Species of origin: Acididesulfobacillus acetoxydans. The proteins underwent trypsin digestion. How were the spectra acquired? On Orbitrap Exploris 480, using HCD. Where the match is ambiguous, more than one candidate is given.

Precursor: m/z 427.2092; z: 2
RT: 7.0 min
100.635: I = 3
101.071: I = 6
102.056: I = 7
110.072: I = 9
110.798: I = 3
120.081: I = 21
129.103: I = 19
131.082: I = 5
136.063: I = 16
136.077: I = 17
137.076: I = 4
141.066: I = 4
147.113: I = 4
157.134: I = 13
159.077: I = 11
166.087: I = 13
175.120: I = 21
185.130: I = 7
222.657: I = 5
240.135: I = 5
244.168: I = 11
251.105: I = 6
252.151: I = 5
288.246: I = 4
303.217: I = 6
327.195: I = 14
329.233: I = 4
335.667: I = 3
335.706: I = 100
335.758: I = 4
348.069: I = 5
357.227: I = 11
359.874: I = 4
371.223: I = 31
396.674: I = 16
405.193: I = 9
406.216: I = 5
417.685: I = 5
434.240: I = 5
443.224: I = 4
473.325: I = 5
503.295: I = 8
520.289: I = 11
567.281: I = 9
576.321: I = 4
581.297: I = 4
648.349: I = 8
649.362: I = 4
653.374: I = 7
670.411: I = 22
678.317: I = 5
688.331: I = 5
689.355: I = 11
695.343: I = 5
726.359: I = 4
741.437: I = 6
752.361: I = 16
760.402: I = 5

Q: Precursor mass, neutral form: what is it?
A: M = (m/z − 1.00728) × 2 = 852.404 Da.

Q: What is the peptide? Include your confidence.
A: {"TGQKEGSF": "secure, 98%"}

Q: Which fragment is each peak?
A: y1+ at 166.087, y5+ at 567.281, y6+ at 695.343, y7+ at 752.361, b2+ at 159.077, b7+ at 688.331, y6-NH3+ at 678.317, b2-H2O+ at 141.066, b7-H2O++ at 335.667, a2+ at 131.082, imm(Q) at 101.071, imm(E) at 102.056, imm(F) at 120.081
Probable co-eluting peptide: RSLYAGEAEKR (3+), giving y1+ at 175.120, y2+ at 303.217, b3+ at 357.227, y4+ at 503.295, b4+ at 520.289, b6+ at 648.349, y7+ at 760.402